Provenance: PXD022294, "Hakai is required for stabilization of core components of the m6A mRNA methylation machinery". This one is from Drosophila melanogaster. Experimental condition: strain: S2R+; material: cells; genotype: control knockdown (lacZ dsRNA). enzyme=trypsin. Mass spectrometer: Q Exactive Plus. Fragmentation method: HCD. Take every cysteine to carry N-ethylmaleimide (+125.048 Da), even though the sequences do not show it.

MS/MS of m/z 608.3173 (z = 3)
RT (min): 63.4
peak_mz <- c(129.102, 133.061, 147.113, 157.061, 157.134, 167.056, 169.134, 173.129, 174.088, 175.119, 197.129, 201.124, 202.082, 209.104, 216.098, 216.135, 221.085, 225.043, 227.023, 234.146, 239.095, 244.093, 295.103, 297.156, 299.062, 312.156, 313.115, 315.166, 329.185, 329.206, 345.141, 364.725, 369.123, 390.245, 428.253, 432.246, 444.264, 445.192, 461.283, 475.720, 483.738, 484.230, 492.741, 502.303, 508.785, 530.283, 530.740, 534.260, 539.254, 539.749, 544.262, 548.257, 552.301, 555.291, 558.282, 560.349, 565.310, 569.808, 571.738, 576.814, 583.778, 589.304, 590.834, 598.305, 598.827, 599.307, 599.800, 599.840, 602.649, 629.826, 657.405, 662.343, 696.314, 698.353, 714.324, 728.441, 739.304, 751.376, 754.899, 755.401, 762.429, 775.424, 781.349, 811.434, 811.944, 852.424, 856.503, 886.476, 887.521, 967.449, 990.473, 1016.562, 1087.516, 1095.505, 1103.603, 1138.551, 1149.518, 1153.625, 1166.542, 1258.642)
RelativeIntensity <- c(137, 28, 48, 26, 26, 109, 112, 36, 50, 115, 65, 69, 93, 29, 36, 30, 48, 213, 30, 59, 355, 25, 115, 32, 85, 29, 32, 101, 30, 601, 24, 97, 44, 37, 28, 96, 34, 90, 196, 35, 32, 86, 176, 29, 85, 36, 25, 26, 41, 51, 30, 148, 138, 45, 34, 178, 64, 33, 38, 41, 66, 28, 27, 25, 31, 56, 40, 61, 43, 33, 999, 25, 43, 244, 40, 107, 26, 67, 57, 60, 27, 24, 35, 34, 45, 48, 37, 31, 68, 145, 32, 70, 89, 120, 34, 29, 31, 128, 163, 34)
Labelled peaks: 175.119 -> y1 +R | 390.245 -> y3 +SK | 461.283 -> y4 +A | 560.349 -> y5 +V | 657.405 -> y6 +P | 329.206 -> y6^2 | 728.441 -> y7 +A | 364.725 -> y7^2 | 856.503 -> y8 +Q | 1258.642 -> y12 | 629.826 -> y12^2 | 698.353 -> y13^2 +H | 754.899 -> y14^2 +L | 811.434 -> y15^2 +L | 202.082 -> b2 +NS | 315.166 -> b3 +L | 428.253 -> b4 +L | 565.310 -> b5 +H | 751.376 -> b7 +GE | 852.424 -> b8 +T | 967.449 -> b9 +D | 484.230 -> b9^2 | 1095.505 -> b10 +Q | 548.257 -> b10^2 | 1166.542 -> b11 +A | 583.778 -> b11^2 | 297.156 -> b3-18 | 475.720 -> b9-17^2 | 539.254 -> b10-18^2 | 539.749 -> b10-17^2 | 1149.518 -> b11-17 | 174.088 -> a2 | 1138.551 -> a11 | 602.649 -> precursor-17^3 | 169.134 -> PV-28 internal | 173.129 -> SL-28 internal | 197.129 -> PV internal | 201.124 -> SL internal | 216.098 -> DQ-28 internal | 216.135 -> SK internal | 244.093 -> DQ internal | 345.141 -> TDQ internal | 755.401 -> y14^2 isotope
Top hit: NSLLHGETDQAPVASKR - secure
Mods: none | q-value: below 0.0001 | Protein: LD34181p (SA1, Q9VM62) | Position in protein: 1082-1098